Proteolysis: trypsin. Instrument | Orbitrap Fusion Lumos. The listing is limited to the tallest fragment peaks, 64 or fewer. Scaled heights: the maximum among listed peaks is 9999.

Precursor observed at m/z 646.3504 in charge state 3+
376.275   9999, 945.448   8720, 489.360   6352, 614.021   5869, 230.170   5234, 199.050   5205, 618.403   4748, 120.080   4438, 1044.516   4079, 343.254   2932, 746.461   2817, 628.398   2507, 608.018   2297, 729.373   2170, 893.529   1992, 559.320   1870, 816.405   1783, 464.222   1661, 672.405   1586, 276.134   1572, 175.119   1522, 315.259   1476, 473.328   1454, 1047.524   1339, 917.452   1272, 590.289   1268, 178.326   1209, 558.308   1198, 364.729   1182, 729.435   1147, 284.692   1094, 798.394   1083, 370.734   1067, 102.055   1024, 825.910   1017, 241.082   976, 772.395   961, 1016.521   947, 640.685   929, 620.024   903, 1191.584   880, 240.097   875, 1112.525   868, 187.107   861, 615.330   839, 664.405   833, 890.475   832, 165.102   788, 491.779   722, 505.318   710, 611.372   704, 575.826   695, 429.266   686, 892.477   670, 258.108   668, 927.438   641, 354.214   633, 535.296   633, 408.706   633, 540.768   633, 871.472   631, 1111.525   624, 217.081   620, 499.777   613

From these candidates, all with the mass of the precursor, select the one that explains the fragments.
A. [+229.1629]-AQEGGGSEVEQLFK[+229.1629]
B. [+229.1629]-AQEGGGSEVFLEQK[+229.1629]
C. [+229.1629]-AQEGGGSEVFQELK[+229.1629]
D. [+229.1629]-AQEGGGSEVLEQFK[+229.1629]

C
Tally of matched b and y ions: 9 for A, 11 for B, 13 for C and 9 for D.

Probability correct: 99%
Fragment matches: 102.055 -> E immonium | 120.080 -> F immonium | 217.081 -> int(SE) | 230.170 -> cleaved tag | 240.097 -> int(QE-H2O) | 258.108 -> int(QE) | 276.134 -> int(FQ) | 364.729 -> y4-H2O(2+) | 376.275 -> y1 | 429.266 -> b2 | 489.360 -> y2 | 558.308 -> b3 | 615.330 -> b4 | 618.403 -> y3 | 729.373 -> b6 | 729.435 -> y4-NH3 | 746.461 -> y4 | 798.394 -> b7-H2O | 816.405 -> b7 | 893.529 -> y5 | 917.452 -> a8 | 927.438 -> b8-H2O | 945.448 -> b8 | 1016.521 -> a9 | 1044.516 -> b9 | 1191.584 -> b10